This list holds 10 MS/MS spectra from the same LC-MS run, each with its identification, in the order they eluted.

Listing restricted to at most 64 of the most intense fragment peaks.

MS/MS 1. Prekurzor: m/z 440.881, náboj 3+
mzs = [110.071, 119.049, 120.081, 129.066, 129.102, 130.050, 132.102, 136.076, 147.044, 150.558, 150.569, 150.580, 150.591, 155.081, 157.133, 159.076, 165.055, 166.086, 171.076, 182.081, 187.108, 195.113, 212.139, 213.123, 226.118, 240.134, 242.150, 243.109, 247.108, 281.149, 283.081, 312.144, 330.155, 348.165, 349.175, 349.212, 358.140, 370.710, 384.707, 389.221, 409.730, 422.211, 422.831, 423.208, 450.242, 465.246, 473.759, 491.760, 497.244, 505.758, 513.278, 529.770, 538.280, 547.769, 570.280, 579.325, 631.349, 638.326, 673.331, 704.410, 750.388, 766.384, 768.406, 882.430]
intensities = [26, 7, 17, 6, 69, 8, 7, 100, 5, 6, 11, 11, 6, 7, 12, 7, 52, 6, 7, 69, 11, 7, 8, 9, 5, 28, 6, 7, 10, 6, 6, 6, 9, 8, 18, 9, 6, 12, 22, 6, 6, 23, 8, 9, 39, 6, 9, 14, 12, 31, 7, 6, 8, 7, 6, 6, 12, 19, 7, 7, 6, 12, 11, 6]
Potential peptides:
- KM(ox)IELHNQEY | almost certain, 99%
Annotation: 110.07 is imm(H); 136.08 is imm(Y); 182.08 is y(1); 195.11 is b(3)^2; 212.14 is b(2)-CH4SO; 384.71 is b(6)^2; 389.22 is b(3); 497.24 is b(8)-NH3^2; 505.76 is b(8)^2; 570.28 is b(9)^2; 631.35 is b(5); 704.41 is b(6)-CH4SO; 768.41 is b(6)

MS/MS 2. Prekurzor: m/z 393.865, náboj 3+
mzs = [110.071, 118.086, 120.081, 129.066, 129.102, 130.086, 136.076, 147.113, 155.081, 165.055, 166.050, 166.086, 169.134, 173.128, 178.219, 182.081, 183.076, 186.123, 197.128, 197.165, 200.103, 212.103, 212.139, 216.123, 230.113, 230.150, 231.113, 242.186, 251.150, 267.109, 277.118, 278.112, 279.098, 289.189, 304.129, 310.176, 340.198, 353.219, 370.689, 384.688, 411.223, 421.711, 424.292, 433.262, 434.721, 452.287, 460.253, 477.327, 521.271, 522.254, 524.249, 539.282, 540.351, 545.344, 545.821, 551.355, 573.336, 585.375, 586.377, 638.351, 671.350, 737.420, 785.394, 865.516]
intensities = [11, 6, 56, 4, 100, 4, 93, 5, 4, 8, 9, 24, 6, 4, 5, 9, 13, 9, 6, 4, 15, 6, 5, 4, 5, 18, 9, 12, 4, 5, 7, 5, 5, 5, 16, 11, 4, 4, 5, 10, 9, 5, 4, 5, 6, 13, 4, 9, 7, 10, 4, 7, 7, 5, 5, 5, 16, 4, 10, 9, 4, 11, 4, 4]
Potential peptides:
- KLHEYNTQF | almost certain, 98%
Annotation: 110.07 is imm(H); 120.08 is imm(F); 136.08 is imm(Y); 166.09 is y(1); 242.19 is b(2); 277.12 is y(2)-NH3; 384.69 is b(6)-NH3^2; 434.72 is b(7)-H2O^2; 671.35 is b(5); 785.39 is b(6)

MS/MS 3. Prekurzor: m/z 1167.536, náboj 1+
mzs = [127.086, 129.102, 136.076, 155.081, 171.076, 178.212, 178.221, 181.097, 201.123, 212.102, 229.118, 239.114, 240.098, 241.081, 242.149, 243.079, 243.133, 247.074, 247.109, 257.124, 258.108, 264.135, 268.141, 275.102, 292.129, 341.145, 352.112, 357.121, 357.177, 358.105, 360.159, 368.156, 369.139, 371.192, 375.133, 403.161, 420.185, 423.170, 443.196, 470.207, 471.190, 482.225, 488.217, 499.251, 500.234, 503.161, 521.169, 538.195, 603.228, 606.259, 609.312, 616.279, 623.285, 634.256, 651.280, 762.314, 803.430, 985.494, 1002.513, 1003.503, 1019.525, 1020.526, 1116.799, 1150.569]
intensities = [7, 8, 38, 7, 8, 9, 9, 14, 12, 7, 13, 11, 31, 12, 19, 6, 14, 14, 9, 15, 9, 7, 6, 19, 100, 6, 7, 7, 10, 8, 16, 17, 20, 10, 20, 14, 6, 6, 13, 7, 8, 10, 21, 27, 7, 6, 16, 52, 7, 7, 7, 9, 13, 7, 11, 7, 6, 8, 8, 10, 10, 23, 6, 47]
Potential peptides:
- YQMDIQQEL | almost certain, 98%
Annotation: 136.08 is imm(Y); 243.13 is y(2)-H2O; 264.14 is a(2); 292.13 is b(2); 357.18 is internal DIQ; 360.16 is internal MDI; 371.19 is y(3)-H2O; 375.13 is internal QMD; 423.17 is b(3); 488.22 is internal QMDI; 499.25 is y(4)-H2O; 500.23 is y(4)-NH3; 521.17 is b(4)-NH3; 538.20 is b(4); 623.29 is a(5); 634.26 is b(5)-NH3; 651.28 is b(5); 762.31 is b(6)-NH3

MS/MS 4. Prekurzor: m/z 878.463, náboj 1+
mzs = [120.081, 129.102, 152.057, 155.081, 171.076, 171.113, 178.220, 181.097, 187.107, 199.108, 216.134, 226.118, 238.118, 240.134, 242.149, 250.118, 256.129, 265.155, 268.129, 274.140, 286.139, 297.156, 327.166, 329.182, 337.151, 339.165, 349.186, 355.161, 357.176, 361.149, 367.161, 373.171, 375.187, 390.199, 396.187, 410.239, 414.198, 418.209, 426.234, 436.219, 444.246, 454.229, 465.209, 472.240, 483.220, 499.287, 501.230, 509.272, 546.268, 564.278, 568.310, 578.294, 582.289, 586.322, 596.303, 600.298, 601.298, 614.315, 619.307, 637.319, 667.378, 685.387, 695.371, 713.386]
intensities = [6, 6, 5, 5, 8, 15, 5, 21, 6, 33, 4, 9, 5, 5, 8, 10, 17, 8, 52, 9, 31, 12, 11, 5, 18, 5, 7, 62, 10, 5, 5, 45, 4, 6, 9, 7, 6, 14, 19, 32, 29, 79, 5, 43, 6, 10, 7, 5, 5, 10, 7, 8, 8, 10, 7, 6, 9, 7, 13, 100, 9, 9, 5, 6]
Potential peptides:
- AGIPTSSVF | highly likely, 90%
Annotation: 120.08 is imm(F); 242.15 is b(3); 265.16 is y(2); 509.27 is b(6)-H2O; 586.32 is a(7); 596.30 is b(7)-H2O; 614.32 is b(7); 619.31 is y(6)-H2O; 637.32 is y(6); 685.39 is a(8); 695.37 is b(8)-H2O; 713.39 is b(8)

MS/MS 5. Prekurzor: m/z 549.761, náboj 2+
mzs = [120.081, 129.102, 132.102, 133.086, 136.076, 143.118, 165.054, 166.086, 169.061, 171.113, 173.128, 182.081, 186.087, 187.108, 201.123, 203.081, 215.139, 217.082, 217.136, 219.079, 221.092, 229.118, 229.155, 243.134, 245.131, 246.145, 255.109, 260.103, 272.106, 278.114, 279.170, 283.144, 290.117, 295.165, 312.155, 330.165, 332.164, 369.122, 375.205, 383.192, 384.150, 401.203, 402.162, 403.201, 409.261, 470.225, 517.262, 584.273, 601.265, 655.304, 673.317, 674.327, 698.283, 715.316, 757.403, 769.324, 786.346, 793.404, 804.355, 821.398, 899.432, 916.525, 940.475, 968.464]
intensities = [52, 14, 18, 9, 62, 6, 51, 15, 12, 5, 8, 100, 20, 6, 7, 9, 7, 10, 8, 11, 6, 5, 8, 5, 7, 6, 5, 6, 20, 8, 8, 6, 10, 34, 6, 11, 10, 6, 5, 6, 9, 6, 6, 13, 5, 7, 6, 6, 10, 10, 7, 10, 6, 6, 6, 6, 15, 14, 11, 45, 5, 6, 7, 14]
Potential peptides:
- GQSEIASMLY | almost certain, 99%
Annotation: 136.08 is imm(Y); 169.06 is b(2)-NH3; 182.08 is y(1); 186.09 is b(2); 255.11 is b(3)-H2O; 272.11 is internal ASM-H2O; 290.12 is internal ASM; 295.17 is y(2); 312.16 is internal SEI-H2O; 330.17 is internal SEI; 332.16 is internal SML; 384.15 is b(4)-H2O; 401.20 is internal SEIA; 402.16 is b(4); 403.20 is internal IASM; 584.27 is y(5); 655.30 is b(7)-H2O; 673.32 is b(7); 786.35 is b(8)-H2O; 804.36 is b(8); 899.43 is b(9)-H2O

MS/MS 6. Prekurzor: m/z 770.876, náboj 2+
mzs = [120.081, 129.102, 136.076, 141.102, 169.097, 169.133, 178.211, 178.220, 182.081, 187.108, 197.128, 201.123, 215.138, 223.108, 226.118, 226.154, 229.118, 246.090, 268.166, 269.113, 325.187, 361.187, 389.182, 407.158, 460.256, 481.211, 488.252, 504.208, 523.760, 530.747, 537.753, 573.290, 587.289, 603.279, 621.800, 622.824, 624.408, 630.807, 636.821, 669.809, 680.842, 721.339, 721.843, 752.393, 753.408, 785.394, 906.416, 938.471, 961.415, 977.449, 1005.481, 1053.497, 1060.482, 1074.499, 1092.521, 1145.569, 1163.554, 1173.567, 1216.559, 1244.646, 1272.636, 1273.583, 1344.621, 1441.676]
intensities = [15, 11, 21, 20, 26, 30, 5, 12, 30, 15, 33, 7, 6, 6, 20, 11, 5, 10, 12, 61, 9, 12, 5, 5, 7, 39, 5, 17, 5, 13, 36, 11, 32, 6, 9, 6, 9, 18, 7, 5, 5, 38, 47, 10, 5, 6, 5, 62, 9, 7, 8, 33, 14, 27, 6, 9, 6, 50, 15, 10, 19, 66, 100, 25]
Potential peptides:
- VPAGYDWRDIVSY | almost certain, 99%
Annotation: 136.08 is imm(Y); 141.10 is internal PA-CO; 169.10 is internal PA; 169.13 is a(2); 182.08 is y(1); 187.11 is internal VS; 197.13 is b(2); 201.12 is internal DI-CO; 226.12 is internal PAG; 229.12 is internal DI; 268.17 is b(3); 269.11 is y(2); 325.19 is b(4); 389.18 is internal PAGY; 407.16 is internal AGYD; 460.26 is a(5); 488.25 is b(5); 504.21 is internal PAGYD; 530.75 is b(9)^2; 587.29 is b(10)^2; 603.28 is b(6); 636.82 is b(11)^2; 721.34 is y(12)^2; 721.84 is y(12)^2 13C; 752.39 is y(6); 938.47 is y(7); 1053.50 is y(8); 1060.48 is b(9); 1145.57 is a(10); 1173.57 is b(10); 1216.56 is y(9); 1244.65 is a(11); 1272.64 is b(11); 1273.58 is y(10); 1344.62 is y(11); 1441.68 is y(12)

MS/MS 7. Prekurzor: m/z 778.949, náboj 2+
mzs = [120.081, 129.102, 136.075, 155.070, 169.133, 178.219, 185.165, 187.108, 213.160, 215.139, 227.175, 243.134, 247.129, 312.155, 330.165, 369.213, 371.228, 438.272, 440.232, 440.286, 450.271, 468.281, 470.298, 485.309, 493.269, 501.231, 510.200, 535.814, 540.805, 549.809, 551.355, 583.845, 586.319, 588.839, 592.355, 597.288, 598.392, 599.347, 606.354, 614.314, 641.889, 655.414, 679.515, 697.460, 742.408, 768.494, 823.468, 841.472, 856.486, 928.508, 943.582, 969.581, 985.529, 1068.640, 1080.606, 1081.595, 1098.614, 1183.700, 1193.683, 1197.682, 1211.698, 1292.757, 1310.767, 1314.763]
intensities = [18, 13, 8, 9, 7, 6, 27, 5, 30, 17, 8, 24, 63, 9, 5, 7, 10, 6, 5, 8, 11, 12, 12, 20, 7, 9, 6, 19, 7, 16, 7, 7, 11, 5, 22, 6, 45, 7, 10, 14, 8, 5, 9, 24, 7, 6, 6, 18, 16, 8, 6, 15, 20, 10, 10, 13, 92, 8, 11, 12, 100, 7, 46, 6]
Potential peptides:
- LESNGIKVSGLLVLD | almost certain, 99%
Annotation: 185.17 is internal LV-CO; 187.11 is internal VS; 213.16 is internal LV; 215.14 is a(2); 227.18 is internal LL; 243.13 is b(2); 247.13 is y(2); 312.16 is b(3)-H2O; 330.17 is b(3); 371.23 is internal SGLL; 493.27 is b(10)^2; 501.23 is b(5); 540.81 is b(11)-H2O^2; 549.81 is b(11)^2; 586.32 is a(6); 597.29 is b(6)-NH3; 606.35 is b(12)^2; 614.31 is b(6); 742.41 is b(7); 823.47 is b(8)-H2O; 841.47 is b(8); 928.51 is b(9); 943.58 is y(9); 985.53 is b(10); 1080.61 is b(11)-H2O; 1081.60 is b(11)-NH3; 1098.61 is b(11); 1183.70 is a(12); 1193.68 is b(12)-H2O; 1211.70 is b(12); 1292.76 is b(13)-H2O; 1310.77 is b(13); 1314.76 is y(13)

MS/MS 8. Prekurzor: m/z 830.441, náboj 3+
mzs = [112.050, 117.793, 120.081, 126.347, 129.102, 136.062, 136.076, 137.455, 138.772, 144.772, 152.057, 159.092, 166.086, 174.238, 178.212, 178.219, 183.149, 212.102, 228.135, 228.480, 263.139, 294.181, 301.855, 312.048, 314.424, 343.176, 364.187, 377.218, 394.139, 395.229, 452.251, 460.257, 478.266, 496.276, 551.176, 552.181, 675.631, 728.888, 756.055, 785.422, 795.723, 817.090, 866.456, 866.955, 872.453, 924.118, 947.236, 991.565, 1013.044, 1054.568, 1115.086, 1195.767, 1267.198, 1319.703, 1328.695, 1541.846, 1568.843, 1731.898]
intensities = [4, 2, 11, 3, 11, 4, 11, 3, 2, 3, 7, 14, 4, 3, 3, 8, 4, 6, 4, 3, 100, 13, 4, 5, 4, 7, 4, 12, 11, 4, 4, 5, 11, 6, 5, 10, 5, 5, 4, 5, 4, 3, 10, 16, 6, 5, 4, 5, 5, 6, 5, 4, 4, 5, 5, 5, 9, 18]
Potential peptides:
- GVWASGEGKKVDIAGIYPPVTTPF | highly likely, 90%
Annotation: 120.08 is imm(F); 129.10 is a(2); 136.08 is imm(Y); 159.09 is imm(W); 166.09 is y(1); 263.14 is y(2); 294.18 is internal PPV; 343.18 is b(3); 364.19 is y(3); 395.23 is internal PPVT; 496.28 is internal PPVTT; 866.46 is b(17)^2; 866.96 is b(17)^2 13C; 1013.04 is b(20)^2; 1054.57 is b(21)-H2O^2; 1568.84 is b(16); 1731.90 is b(17)

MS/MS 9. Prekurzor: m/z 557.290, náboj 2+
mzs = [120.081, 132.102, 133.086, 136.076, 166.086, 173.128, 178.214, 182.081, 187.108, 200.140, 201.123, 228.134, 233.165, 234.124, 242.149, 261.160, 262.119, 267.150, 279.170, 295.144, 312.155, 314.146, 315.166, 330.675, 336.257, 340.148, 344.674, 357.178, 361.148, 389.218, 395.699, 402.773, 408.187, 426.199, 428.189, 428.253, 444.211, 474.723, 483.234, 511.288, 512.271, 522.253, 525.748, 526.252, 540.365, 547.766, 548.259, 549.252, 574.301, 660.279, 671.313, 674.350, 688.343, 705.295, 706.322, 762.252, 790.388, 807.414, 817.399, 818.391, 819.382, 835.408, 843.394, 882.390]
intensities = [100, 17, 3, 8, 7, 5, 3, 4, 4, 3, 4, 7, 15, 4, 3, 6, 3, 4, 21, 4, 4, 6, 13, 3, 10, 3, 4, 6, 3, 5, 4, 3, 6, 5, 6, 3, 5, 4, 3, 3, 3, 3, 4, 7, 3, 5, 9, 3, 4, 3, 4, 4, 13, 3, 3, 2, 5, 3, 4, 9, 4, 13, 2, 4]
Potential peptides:
- FLQGQNFFL | almost certain, 99%
Annotation: 120.08 is imm(F); 132.10 is y(1); 233.17 is a(2); 234.12 is internal NF-CO; 242.15 is internal LQ; 261.16 is b(2); 262.12 is internal NF; 267.15 is internal FF-CO; 279.17 is y(2); 295.14 is internal FF; 314.15 is internal QGQ; 389.22 is b(3); 428.19 is internal QGQN; 574.30 is b(5); 671.31 is b(6)-NH3; 688.34 is b(6); 807.41 is a(7); 817.40 is b(7)-H2O; 818.39 is b(7)-NH3; 835.41 is b(7)

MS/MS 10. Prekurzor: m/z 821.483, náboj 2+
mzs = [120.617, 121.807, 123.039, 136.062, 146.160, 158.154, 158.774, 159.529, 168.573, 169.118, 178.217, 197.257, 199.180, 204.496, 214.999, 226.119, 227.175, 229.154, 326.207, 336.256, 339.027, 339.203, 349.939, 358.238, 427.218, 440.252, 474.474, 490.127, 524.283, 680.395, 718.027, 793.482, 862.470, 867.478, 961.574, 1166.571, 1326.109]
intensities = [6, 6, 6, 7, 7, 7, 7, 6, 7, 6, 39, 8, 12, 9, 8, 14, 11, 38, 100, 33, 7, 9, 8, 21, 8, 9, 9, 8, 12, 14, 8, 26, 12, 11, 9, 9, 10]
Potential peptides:
- ILLDPGALPALQNPPI | highly likely, 90%
Annotation: 199.18 is a(2); 226.12 is internal PGA; 227.18 is b(2); 229.15 is y(2); 326.21 is y(3); 339.20 is internal PGAL; 440.25 is y(4); 524.28 is internal PALQN; 680.40 is b(7); 793.48 is b(8); 961.57 is b(10)

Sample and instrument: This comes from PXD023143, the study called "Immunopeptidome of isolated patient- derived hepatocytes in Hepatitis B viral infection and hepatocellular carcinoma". Source organism: Homo sapiens. Recorded for this sample: extract: HLA-I bound peptides (immunoprecipitation). Digestion enzyme: none used. For these measurements the instrument was Orbitrap Fusion Lumos and fragmentation was done by HCD.